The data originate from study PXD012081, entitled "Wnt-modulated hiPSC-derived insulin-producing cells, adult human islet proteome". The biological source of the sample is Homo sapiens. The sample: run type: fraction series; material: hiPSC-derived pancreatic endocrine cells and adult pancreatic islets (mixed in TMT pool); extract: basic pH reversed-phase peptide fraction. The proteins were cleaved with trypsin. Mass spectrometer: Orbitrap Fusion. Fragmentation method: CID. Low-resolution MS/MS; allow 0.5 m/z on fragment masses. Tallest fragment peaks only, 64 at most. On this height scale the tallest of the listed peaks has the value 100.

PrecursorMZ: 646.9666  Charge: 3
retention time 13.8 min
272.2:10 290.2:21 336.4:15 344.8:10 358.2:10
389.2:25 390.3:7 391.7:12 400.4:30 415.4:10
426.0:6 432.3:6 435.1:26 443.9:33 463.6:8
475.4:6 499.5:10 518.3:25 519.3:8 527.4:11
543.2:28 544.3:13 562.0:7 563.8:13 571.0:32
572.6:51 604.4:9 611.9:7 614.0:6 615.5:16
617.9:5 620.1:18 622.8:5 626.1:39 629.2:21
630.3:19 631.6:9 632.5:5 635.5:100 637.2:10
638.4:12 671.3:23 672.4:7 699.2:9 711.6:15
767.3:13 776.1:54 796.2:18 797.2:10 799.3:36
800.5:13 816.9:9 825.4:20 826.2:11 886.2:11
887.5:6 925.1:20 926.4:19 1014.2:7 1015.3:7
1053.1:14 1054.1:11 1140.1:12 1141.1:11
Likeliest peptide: [TMT6plex]-GAGQQQSQEM[Oxidation]MEVDR
Match confidence: moderate
Also possible: [TMT6plex]-GAGQQQSQEMM[Oxidation]EVDR (very weak)
The site of the modification is ambiguous.
Observed mass: 1937.878 Da
Ion assignments for the first candidate: 290.2 = y2+, 389.2 = y3+, 796.2 = y6+, 925.1 = y7+, 463.6 = y7++, 527.4 = y8++, 571.0 = y9++, 699.2 = y11++, 358.2 = b2+, 415.4 = b3+, 543.2 = b4+, 671.3 = b5+, 799.3 = b6+, 400.4 = b6++, 886.2 = b7+, 443.9 = b7++, 1014.2 = b8+, 572.6 = b9++, 711.6 = b11++, 776.1 = b12++, 825.4 = b13++, 272.2 = b4++ or y2-H2O+, 518.3 = y4+ or y8-H2O++, 390.3 = y3+ 13C, 544.3 = b4+ 13C, 672.4 = b5+ 13C, 797.2 = y6+ 13C